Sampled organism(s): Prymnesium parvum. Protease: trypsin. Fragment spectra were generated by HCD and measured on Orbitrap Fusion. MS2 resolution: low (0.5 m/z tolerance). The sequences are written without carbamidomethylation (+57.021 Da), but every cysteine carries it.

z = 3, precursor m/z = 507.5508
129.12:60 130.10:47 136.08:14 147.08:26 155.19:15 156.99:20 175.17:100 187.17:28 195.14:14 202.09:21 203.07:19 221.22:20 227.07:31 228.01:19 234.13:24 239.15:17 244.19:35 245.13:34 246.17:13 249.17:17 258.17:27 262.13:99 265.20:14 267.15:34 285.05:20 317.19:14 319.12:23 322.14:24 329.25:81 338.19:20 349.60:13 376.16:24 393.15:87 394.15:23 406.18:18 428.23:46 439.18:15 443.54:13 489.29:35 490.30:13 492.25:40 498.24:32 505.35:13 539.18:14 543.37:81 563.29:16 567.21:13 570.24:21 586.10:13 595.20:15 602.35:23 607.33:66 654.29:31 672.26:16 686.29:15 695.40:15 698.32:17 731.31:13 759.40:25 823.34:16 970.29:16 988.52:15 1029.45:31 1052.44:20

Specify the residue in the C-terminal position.
Arginine (R)

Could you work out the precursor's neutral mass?
1519.631 Da, the result of (m/z minus 1.00728) times 3.

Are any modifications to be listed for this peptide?
Affirmative: oxidation on M12.

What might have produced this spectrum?
MAEHTQSEDVAM(+15.99)R - 99%

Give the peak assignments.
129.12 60 ?
130.10 47 ?
136.08 14 ?
147.08 26 ?
155.19 15 ?
156.99 20 ?
175.17 100 y1
187.17 28 ?
195.14 14 ?
202.09 21 ?
203.07 19 ?
221.22 20 ?
227.07 31 ?
228.01 19 ?
234.13 24 ?
239.15 17 ?
244.19 35 ?
245.13 34 ?
246.17 13 ?
249.17 17 ?
258.17 27 ?
262.13 99 ?
265.20 14 ?
267.15 34 ?
285.05 20 ?
317.19 14 ?
319.12 23 ?
322.14 24 y2
329.25 81 ?
338.19 20 ?
349.60 13 b6++
376.16 24 y3-NH3
393.15 87 y3 or b7++
394.15 23 ?
406.18 18 ?
428.23 46 ?
439.18 15 ?
443.54 13 ?
489.29 35 ?
490.30 13 ?
492.25 40 y4
498.24 32 ?
505.35 13 ?
539.18 14 ?
543.37 81 ?
563.29 16 ?
567.21 13 ?
570.24 21 b5
586.10 13 ?
595.20 15 y10++
602.35 23 ?
607.33 66 y5
654.29 31 ?
672.26 16 ?
686.29 15 ?
695.40 15 y12++
698.32 17 b6
731.31 13 ?
759.40 25 ?
823.34 16 y7
970.29 16 ?
988.52 15 ?
1029.45 31 b9
1052.44 20 y9

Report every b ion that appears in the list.
b5, b6 and b9.

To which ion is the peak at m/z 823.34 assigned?
The peak at m/z 823.34 is assigned to y7, which represents the last 7 residues (SEDVAMR), charge 1+.

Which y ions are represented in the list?
y1, y2, y4, y5, y7, y9, y10 and y12.

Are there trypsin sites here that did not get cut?
None.